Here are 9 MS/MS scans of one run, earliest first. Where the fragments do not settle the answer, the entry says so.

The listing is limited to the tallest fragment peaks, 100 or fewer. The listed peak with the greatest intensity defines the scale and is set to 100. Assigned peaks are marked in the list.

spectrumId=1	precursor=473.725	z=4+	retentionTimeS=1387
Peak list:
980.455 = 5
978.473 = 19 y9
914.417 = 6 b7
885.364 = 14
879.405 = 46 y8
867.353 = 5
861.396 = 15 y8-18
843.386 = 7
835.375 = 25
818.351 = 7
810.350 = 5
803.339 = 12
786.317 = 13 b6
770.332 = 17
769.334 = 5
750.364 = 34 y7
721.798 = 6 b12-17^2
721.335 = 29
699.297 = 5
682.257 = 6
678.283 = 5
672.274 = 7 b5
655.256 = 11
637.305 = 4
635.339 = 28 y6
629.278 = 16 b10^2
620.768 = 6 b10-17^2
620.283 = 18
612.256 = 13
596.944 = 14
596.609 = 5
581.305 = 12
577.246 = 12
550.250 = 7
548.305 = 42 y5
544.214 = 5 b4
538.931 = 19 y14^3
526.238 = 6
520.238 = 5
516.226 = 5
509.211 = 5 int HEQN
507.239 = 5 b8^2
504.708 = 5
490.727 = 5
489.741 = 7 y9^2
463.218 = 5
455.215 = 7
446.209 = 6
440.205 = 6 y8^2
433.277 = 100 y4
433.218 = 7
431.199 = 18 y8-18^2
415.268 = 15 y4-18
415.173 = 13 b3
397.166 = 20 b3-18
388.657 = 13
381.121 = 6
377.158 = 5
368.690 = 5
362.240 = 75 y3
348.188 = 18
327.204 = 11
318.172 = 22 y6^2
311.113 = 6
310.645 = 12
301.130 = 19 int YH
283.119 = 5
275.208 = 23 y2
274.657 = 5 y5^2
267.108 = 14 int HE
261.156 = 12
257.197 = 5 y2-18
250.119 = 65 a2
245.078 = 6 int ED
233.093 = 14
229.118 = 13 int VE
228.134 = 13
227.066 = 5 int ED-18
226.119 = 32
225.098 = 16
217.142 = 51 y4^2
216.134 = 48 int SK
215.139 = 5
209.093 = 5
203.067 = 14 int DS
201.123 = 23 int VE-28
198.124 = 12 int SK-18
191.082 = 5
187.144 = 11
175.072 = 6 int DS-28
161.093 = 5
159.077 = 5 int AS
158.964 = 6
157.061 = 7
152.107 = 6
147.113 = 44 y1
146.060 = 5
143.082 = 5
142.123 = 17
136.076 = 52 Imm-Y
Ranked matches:
1) NYHEQNKVEDSDASKK | 99%
Modifications: none
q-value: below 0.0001
Protein match: Cullin-8 (RTT101, P47050)
Protein positions: 629-644
Order taken from the database: N1-Y2

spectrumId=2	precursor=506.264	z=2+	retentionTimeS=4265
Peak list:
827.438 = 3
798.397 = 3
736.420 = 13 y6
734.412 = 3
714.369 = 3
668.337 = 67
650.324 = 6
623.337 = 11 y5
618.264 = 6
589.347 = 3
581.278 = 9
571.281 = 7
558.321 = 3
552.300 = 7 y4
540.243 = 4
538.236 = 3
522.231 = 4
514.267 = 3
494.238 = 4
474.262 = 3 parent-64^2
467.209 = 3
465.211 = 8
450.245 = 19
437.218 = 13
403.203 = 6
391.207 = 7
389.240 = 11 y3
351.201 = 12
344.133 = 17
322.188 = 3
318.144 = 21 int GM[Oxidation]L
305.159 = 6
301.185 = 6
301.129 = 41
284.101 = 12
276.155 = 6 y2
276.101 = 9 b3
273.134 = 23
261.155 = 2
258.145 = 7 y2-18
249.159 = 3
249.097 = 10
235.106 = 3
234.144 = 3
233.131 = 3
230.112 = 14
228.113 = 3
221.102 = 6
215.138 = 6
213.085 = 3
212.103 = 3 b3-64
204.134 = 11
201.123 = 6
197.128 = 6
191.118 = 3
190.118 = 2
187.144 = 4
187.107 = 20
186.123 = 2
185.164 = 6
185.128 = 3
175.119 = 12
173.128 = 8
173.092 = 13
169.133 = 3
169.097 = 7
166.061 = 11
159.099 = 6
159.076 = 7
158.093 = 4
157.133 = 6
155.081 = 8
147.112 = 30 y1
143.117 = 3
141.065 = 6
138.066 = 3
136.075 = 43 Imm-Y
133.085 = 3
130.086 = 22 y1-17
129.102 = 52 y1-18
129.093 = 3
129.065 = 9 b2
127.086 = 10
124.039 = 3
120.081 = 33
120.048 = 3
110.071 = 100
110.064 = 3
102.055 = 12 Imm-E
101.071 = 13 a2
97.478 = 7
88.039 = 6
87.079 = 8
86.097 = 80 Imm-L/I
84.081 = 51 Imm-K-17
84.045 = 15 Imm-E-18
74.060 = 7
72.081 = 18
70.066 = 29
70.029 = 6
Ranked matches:
1) AGM[Oxidation]LAYLEK | 99%
Modifications: oxidation on M3
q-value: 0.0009
Protein match: Myosin-2 (MYO2, P19524)
Protein positions: 770-778
Order taken from the database: A1-G2

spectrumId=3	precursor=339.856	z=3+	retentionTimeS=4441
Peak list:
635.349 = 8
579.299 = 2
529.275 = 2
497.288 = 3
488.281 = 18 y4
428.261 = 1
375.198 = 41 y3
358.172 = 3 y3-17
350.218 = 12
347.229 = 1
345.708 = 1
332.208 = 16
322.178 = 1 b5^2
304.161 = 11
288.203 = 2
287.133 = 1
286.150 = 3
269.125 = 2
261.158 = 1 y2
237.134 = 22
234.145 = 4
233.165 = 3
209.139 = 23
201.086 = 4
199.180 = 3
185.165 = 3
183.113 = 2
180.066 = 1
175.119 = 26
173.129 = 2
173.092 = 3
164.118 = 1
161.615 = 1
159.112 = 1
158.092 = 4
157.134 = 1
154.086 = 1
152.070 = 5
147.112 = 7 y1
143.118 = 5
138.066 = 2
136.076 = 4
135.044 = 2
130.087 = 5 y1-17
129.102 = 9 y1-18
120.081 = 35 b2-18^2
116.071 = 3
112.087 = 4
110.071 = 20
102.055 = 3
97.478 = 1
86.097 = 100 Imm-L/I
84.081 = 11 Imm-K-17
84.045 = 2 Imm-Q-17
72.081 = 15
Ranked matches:
1) KQSWLNNK | 90%
Modifications: none
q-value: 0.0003
Protein match: Polyphosphoinositide phosphatase (FIG4, P42837)
Protein positions: 701-708
Order taken from the database: K1-W4

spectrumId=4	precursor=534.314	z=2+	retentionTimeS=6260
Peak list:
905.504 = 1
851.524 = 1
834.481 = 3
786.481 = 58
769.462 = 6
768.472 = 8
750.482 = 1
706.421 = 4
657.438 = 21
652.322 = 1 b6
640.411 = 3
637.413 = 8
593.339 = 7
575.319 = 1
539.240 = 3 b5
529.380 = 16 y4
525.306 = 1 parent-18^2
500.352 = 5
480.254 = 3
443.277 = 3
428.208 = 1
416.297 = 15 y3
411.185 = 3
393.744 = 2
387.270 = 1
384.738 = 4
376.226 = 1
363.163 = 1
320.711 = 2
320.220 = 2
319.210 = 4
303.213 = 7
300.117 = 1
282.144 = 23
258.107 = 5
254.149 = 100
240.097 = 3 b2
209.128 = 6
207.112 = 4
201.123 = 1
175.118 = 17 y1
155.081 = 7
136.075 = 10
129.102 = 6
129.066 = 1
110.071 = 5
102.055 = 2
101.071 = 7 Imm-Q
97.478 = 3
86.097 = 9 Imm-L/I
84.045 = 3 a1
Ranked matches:
1) [Gln->pyro-Glu]-QQLDALKLR | 65%

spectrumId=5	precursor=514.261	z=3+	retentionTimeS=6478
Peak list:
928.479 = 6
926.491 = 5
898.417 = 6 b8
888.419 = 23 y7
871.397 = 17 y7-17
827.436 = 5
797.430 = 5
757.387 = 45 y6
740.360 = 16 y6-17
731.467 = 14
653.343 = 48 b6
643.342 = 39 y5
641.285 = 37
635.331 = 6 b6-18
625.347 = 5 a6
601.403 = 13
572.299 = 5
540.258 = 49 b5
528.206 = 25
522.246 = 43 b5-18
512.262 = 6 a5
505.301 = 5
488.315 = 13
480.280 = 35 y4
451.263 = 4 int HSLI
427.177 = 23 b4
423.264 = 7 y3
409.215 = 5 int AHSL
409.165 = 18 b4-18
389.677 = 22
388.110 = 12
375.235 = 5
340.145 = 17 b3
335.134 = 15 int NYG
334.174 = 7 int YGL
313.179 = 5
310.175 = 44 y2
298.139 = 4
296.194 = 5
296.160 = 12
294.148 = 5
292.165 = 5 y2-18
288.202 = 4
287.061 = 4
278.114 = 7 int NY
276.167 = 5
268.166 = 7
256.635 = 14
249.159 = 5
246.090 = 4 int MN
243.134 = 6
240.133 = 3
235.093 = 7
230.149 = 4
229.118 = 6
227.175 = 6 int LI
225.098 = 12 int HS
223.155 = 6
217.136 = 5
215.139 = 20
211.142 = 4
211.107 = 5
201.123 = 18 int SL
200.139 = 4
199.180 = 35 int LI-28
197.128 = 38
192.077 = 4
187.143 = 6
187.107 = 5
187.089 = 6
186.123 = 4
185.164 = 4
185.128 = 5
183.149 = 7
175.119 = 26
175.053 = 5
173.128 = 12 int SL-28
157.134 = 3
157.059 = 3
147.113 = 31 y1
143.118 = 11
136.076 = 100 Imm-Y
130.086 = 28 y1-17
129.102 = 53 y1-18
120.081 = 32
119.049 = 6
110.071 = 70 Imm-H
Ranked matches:
1) MAHSLIMNYGLYK | 99%
Modifications: none
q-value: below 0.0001
Protein match: Histone deacetylase RPD3 (RPD3, P32561)
Protein positions: 47-59
Order taken from the database: M1-H3

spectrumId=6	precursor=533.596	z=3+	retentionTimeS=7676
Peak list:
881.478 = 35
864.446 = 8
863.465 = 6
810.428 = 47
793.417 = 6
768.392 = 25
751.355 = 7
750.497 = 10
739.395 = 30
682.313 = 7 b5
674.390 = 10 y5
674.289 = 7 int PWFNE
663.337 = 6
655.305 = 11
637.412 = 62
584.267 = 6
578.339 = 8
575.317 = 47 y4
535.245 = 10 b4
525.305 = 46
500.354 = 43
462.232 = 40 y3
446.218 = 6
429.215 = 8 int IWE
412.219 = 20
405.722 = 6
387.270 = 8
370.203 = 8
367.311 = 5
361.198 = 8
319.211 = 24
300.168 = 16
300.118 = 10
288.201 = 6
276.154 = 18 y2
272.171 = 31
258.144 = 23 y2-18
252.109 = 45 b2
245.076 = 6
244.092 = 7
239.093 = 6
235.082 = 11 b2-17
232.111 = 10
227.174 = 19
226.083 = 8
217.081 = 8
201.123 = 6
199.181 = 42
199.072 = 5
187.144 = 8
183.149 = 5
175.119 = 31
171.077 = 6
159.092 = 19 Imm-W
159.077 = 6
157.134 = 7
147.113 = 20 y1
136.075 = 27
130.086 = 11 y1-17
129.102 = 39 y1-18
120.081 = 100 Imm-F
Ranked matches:
1) NHPWFNEVIWEK | 99%
Modifications: none
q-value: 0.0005
Protein match: cAMP-dependent protein kinase type 3 (TPK3, P05986)
Protein positions: 338-349
Order taken from the database: N1-H2, P3-W4, N6-E7

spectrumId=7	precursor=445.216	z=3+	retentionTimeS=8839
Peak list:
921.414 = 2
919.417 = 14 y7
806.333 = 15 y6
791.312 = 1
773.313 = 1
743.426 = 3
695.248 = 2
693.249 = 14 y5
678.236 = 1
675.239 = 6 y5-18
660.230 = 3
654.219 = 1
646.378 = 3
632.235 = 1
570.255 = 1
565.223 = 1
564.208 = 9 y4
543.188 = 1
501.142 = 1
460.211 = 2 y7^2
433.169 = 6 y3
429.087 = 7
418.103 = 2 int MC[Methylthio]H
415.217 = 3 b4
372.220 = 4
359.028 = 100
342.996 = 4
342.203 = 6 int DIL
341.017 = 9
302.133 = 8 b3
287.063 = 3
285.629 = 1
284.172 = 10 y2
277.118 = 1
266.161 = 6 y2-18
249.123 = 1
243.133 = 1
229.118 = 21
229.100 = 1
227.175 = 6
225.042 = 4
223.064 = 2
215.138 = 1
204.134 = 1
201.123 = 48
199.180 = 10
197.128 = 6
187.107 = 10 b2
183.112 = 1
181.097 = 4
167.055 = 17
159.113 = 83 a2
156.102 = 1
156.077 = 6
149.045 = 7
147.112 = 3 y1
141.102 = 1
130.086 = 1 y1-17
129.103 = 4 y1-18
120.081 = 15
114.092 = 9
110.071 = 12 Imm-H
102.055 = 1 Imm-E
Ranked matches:
1) SVDILLEMC[Methylthio]HK | 99%
Modifications: methylthio (MMTS) blocking on C9
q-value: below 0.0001
Protein match: T-complex protein 1 subunit delta (CCT4, P39078)
Protein positions: 131-141
Order taken from the database: S1-V2

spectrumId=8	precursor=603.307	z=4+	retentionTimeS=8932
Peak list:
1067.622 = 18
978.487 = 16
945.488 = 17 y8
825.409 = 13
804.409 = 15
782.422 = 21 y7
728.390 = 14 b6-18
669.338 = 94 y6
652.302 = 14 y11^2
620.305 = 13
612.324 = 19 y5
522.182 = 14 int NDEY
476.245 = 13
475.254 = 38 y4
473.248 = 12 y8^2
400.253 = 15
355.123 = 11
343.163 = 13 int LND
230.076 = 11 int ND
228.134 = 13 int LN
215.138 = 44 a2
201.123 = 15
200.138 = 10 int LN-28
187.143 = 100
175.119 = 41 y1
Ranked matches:
1) ELIKDFFTLNDEYIGHVSNR | 90%
Modifications: none
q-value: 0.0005
Protein match: Uncharacterized ATP-dependent helicase IRC5 (IRC5, P43610)
Protein positions: 501-520
Order taken from the database: E1-L9, N10-E12, V17-N19

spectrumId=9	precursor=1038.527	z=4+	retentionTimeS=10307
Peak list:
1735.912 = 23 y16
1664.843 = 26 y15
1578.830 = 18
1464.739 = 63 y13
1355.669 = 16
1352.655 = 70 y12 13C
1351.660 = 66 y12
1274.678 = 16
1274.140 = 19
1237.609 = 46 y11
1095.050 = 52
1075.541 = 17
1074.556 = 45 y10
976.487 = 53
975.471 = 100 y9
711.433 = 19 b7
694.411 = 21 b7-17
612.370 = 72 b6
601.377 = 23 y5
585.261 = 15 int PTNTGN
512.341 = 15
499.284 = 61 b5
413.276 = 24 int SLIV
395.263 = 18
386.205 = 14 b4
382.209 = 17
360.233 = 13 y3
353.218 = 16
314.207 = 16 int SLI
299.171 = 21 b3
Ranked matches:
1) VAQSLIVPTNTGNM[Oxidation]YTASVYAAFASLLNYVGSDDLQGKR | 90%
Modifications: oxidation on M14
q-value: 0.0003
Protein match: Hydroxymethylglutaryl-CoA synthase (ERG13, P54839)
Protein positions: 359-397
Order taken from the database: V1-Q3, P8-F23, S25-L26, G31-D34, L35-Q36, G37-R39

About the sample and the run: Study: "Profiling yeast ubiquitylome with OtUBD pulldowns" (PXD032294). Biological source: Saccharomyces cerevisiae. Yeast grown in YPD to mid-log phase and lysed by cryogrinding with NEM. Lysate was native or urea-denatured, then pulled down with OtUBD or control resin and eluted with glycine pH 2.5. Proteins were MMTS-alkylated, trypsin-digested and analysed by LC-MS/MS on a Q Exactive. Conditions of this sample: material: whole cell lysate, affinity pulldown eluate; medium: YPD; time: mid-exponential phase. The proteins had been digested by trypsin. What were the spectra measured on? Q Exactive.